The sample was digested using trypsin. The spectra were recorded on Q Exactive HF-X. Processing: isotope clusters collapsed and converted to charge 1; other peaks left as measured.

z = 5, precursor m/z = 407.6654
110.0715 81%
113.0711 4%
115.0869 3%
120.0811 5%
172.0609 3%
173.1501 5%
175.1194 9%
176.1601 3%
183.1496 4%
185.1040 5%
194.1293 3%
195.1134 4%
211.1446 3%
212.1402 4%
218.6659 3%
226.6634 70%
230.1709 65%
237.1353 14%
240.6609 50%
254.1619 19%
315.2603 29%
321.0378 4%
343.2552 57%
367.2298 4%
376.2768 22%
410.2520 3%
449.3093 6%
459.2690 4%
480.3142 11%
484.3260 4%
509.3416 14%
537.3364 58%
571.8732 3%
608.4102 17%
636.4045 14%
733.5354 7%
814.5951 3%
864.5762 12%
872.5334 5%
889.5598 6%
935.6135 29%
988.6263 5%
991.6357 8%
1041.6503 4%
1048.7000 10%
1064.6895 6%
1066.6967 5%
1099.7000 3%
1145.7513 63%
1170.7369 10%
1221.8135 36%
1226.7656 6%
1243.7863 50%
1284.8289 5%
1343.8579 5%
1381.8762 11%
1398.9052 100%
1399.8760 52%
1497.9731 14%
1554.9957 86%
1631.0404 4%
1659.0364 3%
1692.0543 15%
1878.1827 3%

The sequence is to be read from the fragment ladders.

Precursor m/z = 407.6654, charge = 5+, neutral mass = 2033.291 Da.

Reading from the C-terminal end, the y series starts at water plus a proton (19.018):
y1 376.2768: +357.2590 = K(+229.16)
y2 733.5354: +357.2586 = K(+229.16)
y3 864.5762: +131.0408 = M
y4 935.6135: +71.0373 = A
y5 1048.7000: +113.0865 = L/I
y6 1145.7513: +97.0513 = P
y8 1398.9052: +253.1539 = possibly P + R (order not shown)
y9 1497.9731: +99.0679 = V
y10 1554.9957: +57.0226 = G
y11 1692.0543: +137.0586 = H
What is left from the last y ion to MH+: 342.24 = L/I with the terminal +229.16

b ladder, starting at 1.007 for a proton, read from the N-terminus:
b1 343.2552: +342.2479 = L/I with the terminal +229.16
b2 480.3142: +137.0590 = H
b3 537.3364: +57.0222 = G
b4 636.4045: +99.0681 = V
b6 889.5598: +253.1553 = possibly P + R (order not shown)
b8 1099.7000: +210.1402 = possibly L/I + P (order not shown)
b9 1170.7369: +71.0369 = A
b11 1659.0364: +488.2995 = possibly K(+229.16) + M (order not shown)
Last b ion to whole peptide (MH+, less water): 357.25 = K(+229.16)

Together the steps give [+229.1629]-LHGV[253.1553 Da]PLAMK[+229.1629]K[+229.1629], with each open stretch written as its mass. L = Leu or Ile.

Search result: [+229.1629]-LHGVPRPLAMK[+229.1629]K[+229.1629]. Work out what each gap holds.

- PR: calculated 253.154, observed 253.1553
The peptide's calculated mass is 2033.290 Da.

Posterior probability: 99%
Labelled peaks:
- immonium H, 110.0715
- PL-CO internal, 183.1496
- PL internal, 211.1446
- cleaved tag, 230.1709
- b2++, 240.6609
- PR internal, 254.1619
- a1+, 315.2603
- b1+, 343.2552
- b5++, 367.2298
- y1+, 376.2768
- GVPR internal, 410.2520
- b2+, 480.3142
- a3+, 509.3416
- b3+, 537.3364
- a4+, 608.4102
- b4+, 636.4045
- y2+, 733.5354
- y3+, 864.5762
- b6-NH3+, 872.5334
- b6+, 889.5598
- y4+, 935.6135
- y5+, 1048.7000
- b8+, 1099.7000
- y6+, 1145.7513
- b9+, 1170.7369
- y7-NH3+, 1284.8289
- y8-NH3+, 1381.8762
- y8+, 1398.9052
- y9+, 1497.9731
- y10+, 1554.9957
- a11+, 1631.0404
- b11+, 1659.0364
- y11+, 1692.0543